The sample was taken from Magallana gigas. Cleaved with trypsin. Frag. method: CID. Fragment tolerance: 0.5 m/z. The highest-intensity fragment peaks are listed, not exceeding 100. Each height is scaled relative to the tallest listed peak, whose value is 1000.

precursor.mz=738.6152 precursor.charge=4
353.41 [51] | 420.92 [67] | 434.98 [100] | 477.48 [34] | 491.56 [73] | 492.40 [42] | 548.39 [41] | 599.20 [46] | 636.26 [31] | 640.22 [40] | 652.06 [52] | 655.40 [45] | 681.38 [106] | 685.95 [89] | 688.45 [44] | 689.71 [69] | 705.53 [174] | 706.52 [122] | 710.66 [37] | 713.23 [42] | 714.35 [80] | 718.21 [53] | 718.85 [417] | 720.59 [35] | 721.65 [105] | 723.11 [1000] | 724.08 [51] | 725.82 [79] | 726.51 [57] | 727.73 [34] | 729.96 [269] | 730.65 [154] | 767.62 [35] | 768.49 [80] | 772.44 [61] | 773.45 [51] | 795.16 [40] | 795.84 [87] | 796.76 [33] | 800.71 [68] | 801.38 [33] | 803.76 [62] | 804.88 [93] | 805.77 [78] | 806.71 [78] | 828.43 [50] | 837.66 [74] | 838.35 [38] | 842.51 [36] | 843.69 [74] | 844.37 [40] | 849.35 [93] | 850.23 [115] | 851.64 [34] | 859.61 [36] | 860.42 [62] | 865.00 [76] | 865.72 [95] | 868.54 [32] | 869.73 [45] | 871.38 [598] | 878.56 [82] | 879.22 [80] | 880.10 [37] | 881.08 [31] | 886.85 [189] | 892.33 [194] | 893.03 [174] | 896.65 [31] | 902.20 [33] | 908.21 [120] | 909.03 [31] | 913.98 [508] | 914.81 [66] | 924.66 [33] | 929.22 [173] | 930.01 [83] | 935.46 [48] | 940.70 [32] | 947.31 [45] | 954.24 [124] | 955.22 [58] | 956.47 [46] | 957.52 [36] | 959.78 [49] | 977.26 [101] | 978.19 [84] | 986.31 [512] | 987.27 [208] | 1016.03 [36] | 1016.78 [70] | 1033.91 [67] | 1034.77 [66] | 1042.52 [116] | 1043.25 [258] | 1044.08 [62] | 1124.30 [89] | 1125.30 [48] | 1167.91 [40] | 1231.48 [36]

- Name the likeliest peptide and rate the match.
  NVKPEHYLNTM(+15.99)DFLQAIRETQEKM - 98%

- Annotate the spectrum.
  434.98 [b7++] | 636.26 [y5+] | 705.53 [b6+] | 729.96 [b12++ or b18+++] | 804.88 [y13++] | 849.35 [b21+++] | 868.54 [b7+] | 878.56 [y14++] | 892.33 [b22+++] | 929.22 [y15++] | 986.31 [y16++] | 1042.52 [y17++] | 1124.30 [y18++]

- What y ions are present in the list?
  y5, y13, y14, y15, y16, y17 and y18.

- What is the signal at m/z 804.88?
  Identity of m/z 804.88: y13++ - the last 13 residues (DFLQAIRETQEKM), charge 2+.

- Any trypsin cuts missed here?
  2 found, after R18 and K23.

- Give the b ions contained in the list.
  b6, b7, b21 and b22.